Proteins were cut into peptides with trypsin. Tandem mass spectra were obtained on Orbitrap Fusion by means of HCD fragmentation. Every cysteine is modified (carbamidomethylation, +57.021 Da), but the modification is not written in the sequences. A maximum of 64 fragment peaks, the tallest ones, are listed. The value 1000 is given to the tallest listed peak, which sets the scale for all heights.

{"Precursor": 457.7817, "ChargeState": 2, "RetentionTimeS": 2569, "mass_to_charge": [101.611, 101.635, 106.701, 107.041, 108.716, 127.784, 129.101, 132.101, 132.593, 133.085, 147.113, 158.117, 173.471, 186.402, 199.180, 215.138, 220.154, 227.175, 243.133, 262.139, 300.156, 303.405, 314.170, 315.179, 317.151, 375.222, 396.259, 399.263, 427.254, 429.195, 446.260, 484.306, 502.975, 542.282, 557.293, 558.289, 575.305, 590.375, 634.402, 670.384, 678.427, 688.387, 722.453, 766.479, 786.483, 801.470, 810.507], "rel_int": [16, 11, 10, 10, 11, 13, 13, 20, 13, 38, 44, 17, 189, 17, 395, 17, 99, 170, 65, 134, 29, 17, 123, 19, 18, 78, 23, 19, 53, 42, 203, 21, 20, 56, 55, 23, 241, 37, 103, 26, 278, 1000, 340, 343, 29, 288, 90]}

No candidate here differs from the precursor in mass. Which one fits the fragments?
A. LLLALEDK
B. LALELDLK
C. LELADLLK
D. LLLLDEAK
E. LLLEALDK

The answer is E. Matches among the b and y ions: 6 for A, 4 for B, 5 for C, 5 for D and 8 for E.

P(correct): 99%
Assignments: y6 (688.387), a2 (199.180), y7 (801.470), y5 (575.305), y4 (446.260), b2 (227.175), y2 (262.139), internal LEA (314.170), y3 (375.222), internal LE (243.133), y5-H2O (557.293), internal LLEA (427.254), y1 (147.113), internal EALD (429.195), internal ALD (300.156), internal LE-CO (215.138), y1-H2O (129.101)